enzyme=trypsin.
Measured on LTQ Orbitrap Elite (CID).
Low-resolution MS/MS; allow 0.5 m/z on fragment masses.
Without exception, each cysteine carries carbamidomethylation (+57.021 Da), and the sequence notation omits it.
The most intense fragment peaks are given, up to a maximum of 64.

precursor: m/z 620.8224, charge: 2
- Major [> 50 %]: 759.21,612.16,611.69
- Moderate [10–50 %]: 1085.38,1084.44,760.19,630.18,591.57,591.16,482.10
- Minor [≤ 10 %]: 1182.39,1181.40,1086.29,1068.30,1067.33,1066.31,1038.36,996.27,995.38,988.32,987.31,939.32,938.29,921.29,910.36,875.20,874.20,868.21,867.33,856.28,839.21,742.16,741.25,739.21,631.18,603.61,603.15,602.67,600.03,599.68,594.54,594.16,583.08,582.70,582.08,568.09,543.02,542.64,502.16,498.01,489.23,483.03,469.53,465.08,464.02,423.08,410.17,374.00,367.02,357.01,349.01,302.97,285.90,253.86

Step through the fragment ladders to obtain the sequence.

Precursor m/z = 620.8224, charge = 2+, neutral mass = 1239.630 Da.

The y-ion series, read from the C-terminus, with a start of 19.018 (water plus a proton):
y(n) 630.18: +611.16 = residues left unassigned
y(n) 759.21: +129.03 = E
y(n) 874.20: +114.99 = D
y(n) 987.31: +113.11 = L/I
y(n) 1084.44: +97.13 = P
Gap from the last y ion to MH+: 156.20 = R

For the b series, read from the N-terminus and start from a proton (1.007):
b2 253.86: +252.85 = a gap that may be P + R (this step gives no order)
b3 367.02: +113.16 = L/I
b4 482.10: +115.08 = D
b6 739.21: +257.11 = a gap that may be A + W, or C(+57.02) + P, or E + K/Q, or R + T (this step gives no order)
b7 867.33: +128.12 = K/Q
b8 938.29: +70.96 = A
b9 995.38: +57.09 = G
Delta (MH+ - H2O - last b): 227.25 = a gap that may be A + R, or K/Q + V, or L/I + N (this step gives no order)

Joining the ladders at b 739.21 and y 630.18: 127.75 = K/Q

These singly charged ions give only part of the sequence: RPLDE(K/Q)(K/Q)AG<gap 227.25>. I and L are not distinguished.

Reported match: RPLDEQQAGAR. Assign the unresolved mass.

The gap of 227.25 is AR, calculated 227.138.
Calculated mass 1239.632 Da; observed 1239.630 Da.

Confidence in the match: very high, 99%
Ion assignments: y6 at 630.18, y7 at 759.21, y8 at 874.20, y9 at 987.31, y10 at 1084.44, y10++ at 542.64, b2 at 253.86, b3 at 367.02, b4 at 482.10, b6 at 739.21, b7 at 867.33, b8 at 938.29, b9 at 995.38, y4-NH3 at 357.01, y7-H2O at 741.25, y8-H2O at 856.28, b3-H2O at 349.01, b4-H2O at 464.02, b4-NH3 at 465.08, a10 at 1038.36, precursor-H2O++ at 611.69, b4 M+1 at 483.03, y6 M+1 at 631.18, y7 M+1 at 760.19, b7 M+1 at 868.21, y8 M+1 at 875.20, b8 M+1 at 939.32, y9 M+1 at 988.32, b9 M+1 at 996.27, y10 M+1 at 1085.38